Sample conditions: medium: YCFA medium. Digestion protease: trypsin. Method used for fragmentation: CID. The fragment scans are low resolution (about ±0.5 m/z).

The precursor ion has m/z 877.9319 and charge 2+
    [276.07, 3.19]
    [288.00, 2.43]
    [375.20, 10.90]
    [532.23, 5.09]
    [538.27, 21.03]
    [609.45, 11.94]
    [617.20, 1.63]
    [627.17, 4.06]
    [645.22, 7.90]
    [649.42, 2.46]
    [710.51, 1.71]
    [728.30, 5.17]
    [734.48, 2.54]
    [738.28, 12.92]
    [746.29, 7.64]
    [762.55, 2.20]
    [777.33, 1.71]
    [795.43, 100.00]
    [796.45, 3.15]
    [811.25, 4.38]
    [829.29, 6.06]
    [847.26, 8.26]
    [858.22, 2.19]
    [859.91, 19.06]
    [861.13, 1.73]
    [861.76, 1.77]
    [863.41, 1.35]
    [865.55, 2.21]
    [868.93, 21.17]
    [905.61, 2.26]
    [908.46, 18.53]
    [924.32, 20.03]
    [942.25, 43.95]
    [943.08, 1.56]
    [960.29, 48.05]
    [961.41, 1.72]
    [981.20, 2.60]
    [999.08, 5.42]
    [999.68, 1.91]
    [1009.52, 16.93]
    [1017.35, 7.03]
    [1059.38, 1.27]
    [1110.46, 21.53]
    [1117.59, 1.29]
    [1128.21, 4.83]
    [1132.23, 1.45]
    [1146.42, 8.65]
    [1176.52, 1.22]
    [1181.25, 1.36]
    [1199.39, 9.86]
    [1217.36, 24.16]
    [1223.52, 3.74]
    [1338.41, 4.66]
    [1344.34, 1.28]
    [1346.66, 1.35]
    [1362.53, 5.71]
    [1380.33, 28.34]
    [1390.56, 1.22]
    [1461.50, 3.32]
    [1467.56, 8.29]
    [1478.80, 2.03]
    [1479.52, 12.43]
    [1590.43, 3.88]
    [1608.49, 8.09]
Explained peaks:
  276.07 y2+
  288.00 b2+
  375.20 y3+
  532.23 b4+
  538.27 y4+
  609.45 y5+
  627.17 b5-H2O+
  645.22 b5+
  728.30 b6-H2O+
  734.48 y13++
  738.28 y6+
  746.29 b6+
  795.43 y7+
  796.45 y7+ isotope
  829.29 b7-H2O+
  847.26 b7+
  868.93 parent-H2O++
  908.46 y8+
  942.25 b8-H2O+
  943.08 b8-H2O+ isotope
  960.29 b8+
  961.41 b8+ isotope
  1009.52 y9+
  1017.35 b9+
  1110.46 y10+
  1146.42 b10+
  1199.39 b11-H2O+
  1217.36 b11+
  1223.52 y11+
  1338.41 y12+
  1362.53 b12-H2O+
  1380.33 b12+
  1461.50 b13-H2O+
  1467.56 y13+
  1479.52 b13+
  1608.49 b14+
Leading candidate: TWEDLTTIGEAYVEK
Certainty: very high
Mods: none; Theoretical neutral mass: 1753.8410 Da; Intensity explained: 84%; Backbone bonds with an ion: 13 of 14; Protein: Multiple sugar transport system substrate-binding protein (SAMN02745229_01938, A0A1M5Z3V3); Position in protein: 204-218; Organism: Butyrivibrio fibrisolvens; Neutral mass: 1753.849 Da; Residues whose order the peaks leave open: T1-W2